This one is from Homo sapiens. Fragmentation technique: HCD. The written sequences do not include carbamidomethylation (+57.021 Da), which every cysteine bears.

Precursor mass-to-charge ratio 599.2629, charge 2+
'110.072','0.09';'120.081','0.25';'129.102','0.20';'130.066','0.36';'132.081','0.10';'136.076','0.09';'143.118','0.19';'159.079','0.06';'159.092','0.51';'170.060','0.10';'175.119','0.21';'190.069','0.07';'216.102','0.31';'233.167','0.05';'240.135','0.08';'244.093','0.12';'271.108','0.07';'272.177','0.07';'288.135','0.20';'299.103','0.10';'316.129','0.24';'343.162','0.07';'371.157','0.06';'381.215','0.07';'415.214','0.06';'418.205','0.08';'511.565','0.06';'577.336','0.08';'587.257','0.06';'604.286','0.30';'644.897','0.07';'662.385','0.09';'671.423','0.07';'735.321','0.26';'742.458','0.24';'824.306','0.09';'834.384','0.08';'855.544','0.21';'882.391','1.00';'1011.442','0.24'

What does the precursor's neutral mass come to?
The m/z less the proton mass (1.00728), all multiplied by 2, is 1196.511 Da.

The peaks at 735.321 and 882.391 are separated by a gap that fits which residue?
A residue mass of 147.068, that of phenylalanine (F), matches the observed gap of 147.070.

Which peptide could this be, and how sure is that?
WEFMWNER
Est. probability: 99%

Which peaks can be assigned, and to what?
y1 = 175.119, y3 = 418.205, y4 = 604.286, y5 = 735.321, y6 = 882.391, y7 = 1011.442, b2 = 316.129, y4-NH3 = 587.257, a2 = 288.135, NE internal = 244.093, F immonium = 120.081, W immonium = 159.092

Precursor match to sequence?
A theoretical m/z of 599.2609 puts the error at +3.3 ppm.